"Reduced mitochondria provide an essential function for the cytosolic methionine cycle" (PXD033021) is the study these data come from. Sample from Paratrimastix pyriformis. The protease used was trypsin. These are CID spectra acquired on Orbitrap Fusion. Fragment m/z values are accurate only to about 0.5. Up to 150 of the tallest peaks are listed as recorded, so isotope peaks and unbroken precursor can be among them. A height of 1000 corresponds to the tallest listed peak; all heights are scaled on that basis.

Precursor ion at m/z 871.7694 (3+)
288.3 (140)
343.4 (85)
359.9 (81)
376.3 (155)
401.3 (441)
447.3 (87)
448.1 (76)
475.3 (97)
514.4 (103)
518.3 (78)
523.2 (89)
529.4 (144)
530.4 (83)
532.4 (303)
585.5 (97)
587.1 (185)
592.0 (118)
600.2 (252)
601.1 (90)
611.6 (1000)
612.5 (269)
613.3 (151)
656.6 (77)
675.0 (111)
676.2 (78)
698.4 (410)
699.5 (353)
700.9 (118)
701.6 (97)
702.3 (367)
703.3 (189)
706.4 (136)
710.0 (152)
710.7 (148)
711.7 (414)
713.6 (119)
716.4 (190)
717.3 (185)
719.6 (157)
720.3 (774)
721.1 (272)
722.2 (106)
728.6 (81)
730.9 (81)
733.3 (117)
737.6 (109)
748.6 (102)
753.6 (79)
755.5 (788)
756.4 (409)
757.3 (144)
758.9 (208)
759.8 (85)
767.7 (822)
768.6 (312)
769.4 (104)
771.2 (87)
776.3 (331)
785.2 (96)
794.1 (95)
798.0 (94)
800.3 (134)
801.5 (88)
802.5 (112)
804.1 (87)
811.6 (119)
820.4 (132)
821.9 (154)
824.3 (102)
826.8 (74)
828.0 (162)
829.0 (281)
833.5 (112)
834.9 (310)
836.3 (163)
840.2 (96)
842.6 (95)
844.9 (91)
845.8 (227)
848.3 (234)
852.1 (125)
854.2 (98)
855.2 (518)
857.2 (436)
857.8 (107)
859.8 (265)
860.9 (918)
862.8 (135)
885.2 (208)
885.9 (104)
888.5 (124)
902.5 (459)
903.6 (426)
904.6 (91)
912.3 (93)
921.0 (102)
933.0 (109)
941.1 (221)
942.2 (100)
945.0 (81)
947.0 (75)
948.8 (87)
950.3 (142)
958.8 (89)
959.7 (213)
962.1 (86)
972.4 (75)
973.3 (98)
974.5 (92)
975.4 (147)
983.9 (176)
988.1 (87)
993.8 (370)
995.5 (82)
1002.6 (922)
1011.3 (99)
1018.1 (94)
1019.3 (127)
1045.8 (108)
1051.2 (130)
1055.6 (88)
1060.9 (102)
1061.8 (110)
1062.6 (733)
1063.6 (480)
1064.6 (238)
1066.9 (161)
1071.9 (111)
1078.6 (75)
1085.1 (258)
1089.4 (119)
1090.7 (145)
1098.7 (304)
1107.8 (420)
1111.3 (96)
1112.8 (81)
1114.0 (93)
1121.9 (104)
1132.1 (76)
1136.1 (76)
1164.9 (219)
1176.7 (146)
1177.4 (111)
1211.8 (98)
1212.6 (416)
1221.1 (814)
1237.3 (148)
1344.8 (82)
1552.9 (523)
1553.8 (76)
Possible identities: {"[+229.1629]-IWATGSEDM[+15.9949]DSLC[+57.0215]FGSPILLR": 0.99}
Modifications: a TMT 6/10/11-plex tag on the N-terminus, oxidation on M9 and carbamidomethylation on C13; Elemental formula: C112[13C]4H182N27[15N]O36S2; Precursor error: +1.8 ppm; Bond coverage: 13 of 20; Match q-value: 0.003; From protein: Flap endonuclease 1 (PAPYR_312, A0ABQ8UVE1); Location: 172-192; Observed mass: 2612.286 Da; Order not shown by the fragments: A3-S6, M9-S11, S16-P17, L20-R21
Marked peaks:
288.3  y2
401.3  y3
514.4  y4
529.4  b2
698.4  y6
720.3  b11^2
755.5  y7
756.4  y7 13C
776.3  b12^2
820.4  y14^2
885.2  y15^2
902.5  y8
1062.6  y9
1063.6  y9 13C
1089.4  b8
1136.1  y20^2